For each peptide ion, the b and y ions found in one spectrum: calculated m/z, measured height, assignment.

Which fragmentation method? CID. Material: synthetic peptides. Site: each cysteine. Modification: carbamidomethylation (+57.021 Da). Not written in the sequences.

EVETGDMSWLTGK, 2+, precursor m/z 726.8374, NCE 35
204.134	2	y2
229.118	7	b2
305.182	53	y3
358.161	11	b3
418.266	48	y4
459.209	7	b4
469.226	1	y8++
497.737	7	y9++
516.230	10	b5
548.261	25	y10++
604.345	56	y5
612.782	100	y11++
631.257	10	b6
662.316	13	y12++
691.377	84	y6
762.297	17	b7
822.418	46	y7
849.329	11	b8
937.445	34	y8
994.466	85	y9
1035.409	9	b9
1095.514	63	y10
1148.493	17	b10
1224.557	39	y11
1249.541	13	b11
1306.562	4	b12
1323.625	1	y12

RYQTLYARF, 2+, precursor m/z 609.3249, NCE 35
275.143	5	b4++
320.172	2	b2
322.187	1	y2
393.224	3	y3
448.230	4	b3
448.735	2	b7++
526.785	100	b8++
531.274	2	y8++
549.278	5	b4
556.288	9	y4
662.362	21	b5
669.372	5	y5
770.420	6	y6
825.425	28	b6
896.462	21	b7
898.478	8	y7
1061.542	15	y8

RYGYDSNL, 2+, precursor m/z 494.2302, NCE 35
246.145	18	y2
320.172	5	b2
328.145	4	b5++
333.177	10	y3
371.661	9	b6++
377.193	4	b3
428.683	21	b7++
448.204	17	y4
540.257	21	b4
611.267	2	y5
655.283	31	b5
668.289	2	y6
742.315	37	b6
856.358	100	b7

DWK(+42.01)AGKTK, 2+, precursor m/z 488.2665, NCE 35
147.113	3	y1
248.160	10	y2
300.642	1	b5++
302.114	19	b2
337.713	7	y6++
376.255	4	y3
415.214	6	b7++
430.753	100	y7++
433.277	30	y4
472.219	49	b3
504.314	71	y5
543.256	9	b4
600.278	4	b5
674.420	79	y6
728.373	2	b6
829.420	13	b7

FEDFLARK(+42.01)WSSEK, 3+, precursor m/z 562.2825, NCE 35
277.118	10	b2
392.145	4	b3
450.219	2	y4
481.756	3	y7++
517.275	6	y8++
573.817	6	y9++
618.314	1	b9++
647.351	11	y10++
652.298	1	b5
661.830	1	b10++
704.865	100	y11++
769.386	12	y12++
769.867	7	b12++

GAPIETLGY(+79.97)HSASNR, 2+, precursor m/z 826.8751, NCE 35
376.194	3	y3
447.231	4	y4
468.245	2	b5
486.190	2	y8++
534.263	7	y5
569.293	3	b6
593.256	6	y10++
657.777	6	y11++
671.322	15	y6
682.377	5	b7
714.319	11	y12++
739.398	5	b8
762.846	100	y13++
798.364	5	y14++
914.352	11	y7
971.373	42	y8
982.428	5	b9
1084.457	10	y9
1119.487	5	b10
1185.505	15	y10
1206.519	3	b11
1277.556	5	b12
1314.547	5	y11
1427.631	2	y12
1478.631	3	b14
1524.684	1	y13

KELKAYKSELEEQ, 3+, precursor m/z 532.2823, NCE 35
258.145	6	b2
276.119	2	y2
431.263	3	b7++
474.779	2	b8++
499.324	2	b4
518.246	2	y4
595.843	9	b10++
660.364	17	b11++
669.351	2	y11++
724.885	100	b12++
733.424	11	b6
734.320	11	y6